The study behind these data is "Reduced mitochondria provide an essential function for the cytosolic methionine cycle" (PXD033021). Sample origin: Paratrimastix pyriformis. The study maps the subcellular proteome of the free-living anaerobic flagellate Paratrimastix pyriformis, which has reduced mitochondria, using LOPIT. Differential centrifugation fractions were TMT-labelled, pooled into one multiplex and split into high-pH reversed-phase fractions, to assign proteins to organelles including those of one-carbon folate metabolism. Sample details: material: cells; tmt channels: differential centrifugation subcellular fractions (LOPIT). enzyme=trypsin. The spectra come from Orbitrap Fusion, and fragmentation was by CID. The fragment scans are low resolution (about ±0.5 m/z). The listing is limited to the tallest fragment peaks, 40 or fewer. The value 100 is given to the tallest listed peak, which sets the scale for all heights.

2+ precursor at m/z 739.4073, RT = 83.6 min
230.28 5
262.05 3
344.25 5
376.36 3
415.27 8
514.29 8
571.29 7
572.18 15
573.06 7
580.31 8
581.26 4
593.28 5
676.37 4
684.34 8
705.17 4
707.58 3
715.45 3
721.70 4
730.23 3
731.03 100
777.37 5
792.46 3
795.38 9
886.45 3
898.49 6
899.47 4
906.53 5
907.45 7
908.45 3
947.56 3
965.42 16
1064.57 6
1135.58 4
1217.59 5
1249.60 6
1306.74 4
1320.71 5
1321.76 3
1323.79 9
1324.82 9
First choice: (tmt)-LNDNPDFGK(tmt) - near certain, 98%
Elemental formula: C60[13C]8H106N14[15N]2O20
Matched intensity: 21%
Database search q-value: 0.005
Protein match: Ubiquitinconjugating enzyme subfamily protein (PAPYR_6789, A0ABQ8UK41)
Protein positions: 717-725
Observed mass: 1476.800 Da
Order not fixed by the main ion series: N2-D3, P5-D6, F7-G8
Assignments: 376.36 [y1]; 415.27 [y2-18]; 572.18 [b3]; 573.06 [b3 M+1]; 580.31 [y3]; 581.26 [y3 M+1]; 792.46 [y5]; 898.49 [b6]; 899.47 [b6 M+1]; 906.53 [y6]; 1135.58 [y8]